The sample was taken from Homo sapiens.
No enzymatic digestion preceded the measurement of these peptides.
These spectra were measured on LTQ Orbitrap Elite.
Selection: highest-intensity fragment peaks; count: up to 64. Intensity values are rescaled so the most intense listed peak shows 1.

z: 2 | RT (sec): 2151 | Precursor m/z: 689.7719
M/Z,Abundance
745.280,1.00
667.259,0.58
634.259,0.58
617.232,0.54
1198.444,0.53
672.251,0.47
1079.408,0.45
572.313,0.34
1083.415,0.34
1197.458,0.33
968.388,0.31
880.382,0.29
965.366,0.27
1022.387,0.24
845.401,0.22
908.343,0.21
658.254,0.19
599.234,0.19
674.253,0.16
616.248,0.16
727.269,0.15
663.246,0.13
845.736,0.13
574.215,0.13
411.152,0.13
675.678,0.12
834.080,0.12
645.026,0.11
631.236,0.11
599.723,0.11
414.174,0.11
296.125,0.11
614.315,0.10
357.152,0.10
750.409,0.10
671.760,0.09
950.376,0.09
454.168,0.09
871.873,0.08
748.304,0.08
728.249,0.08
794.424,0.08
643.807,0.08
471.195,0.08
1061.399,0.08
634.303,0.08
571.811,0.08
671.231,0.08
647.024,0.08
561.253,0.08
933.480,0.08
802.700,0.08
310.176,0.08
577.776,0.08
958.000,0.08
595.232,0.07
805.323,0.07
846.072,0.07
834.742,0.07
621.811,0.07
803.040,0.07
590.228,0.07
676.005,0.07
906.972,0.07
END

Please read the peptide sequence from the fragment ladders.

Precursor: m/z 689.7719; charge: 2+; neutral mass: 1377.529 Da.

Reading the y ions from the C-terminus, with water plus a proton (19.018) as the start:
y2 296.125: +277.107 = a gap that fits N + Y (order open)
y3 411.152: +115.027 = D
y4 574.215: +163.063 = Y
y5 631.236: +57.021 = G
y? 745.280: +114.044 = a gap consistent with N, or G + G
y? 908.343: +163.063 = Y
y? 965.366: +57.023 = G
y? 1022.387: +57.021 = G
y? 1079.408: +57.021 = G
Gap from the last y ion to MH+: 299.13 = a stretch of undetermined residues

b fragments, read from the N-terminus, starting with one proton (1.007):
b? 357.152: +356.145 = a stretch of undetermined residues
b? 414.174: +57.022 = G
b? 471.195: +57.021 = G
b? 634.259: +163.064 = Y
b? 748.304: +114.045 = a gap consistent with N, or G + G
b? 805.323: +57.019 = G
b? 968.388: +163.065 = Y
b? 1083.415: +115.027 = D
b? 1197.458: +114.043 = N
The whole peptide (MH+ - H2O) lies 163.07 above the last b ion, matching Y

These steps get as far as [299.13]GGGY[114.045]GYDNY, leaving the gaps open.

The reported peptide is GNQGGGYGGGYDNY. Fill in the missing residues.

The gap of 299.13 is GNQ, calculated 299.123.
The gap of 114.045 is GG, calculated 114.043.
Total: 1377.522 Da calculated, 1377.529 Da from the precursor.

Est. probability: 0.99
Fragment annotation:
296.125	y2
357.152	b4
411.152	y3
414.174	b5
454.168	b6-NH3
471.195	b6
574.215	y4
616.248	b7-H2O
617.232	b7-NH3
631.236	y5
634.259	b7
671.231	y6-NH3
674.253	b8-NH3
727.269	y7-H2O
728.249	y7-NH3
745.280	y7
748.304	b9
805.323	b10
908.343	y8
950.376	b11-H2O
965.366	y9
968.388	b11
1022.387	y10
1061.399	y11-H2O
1079.408	y11
1083.415	b12
1197.458	b13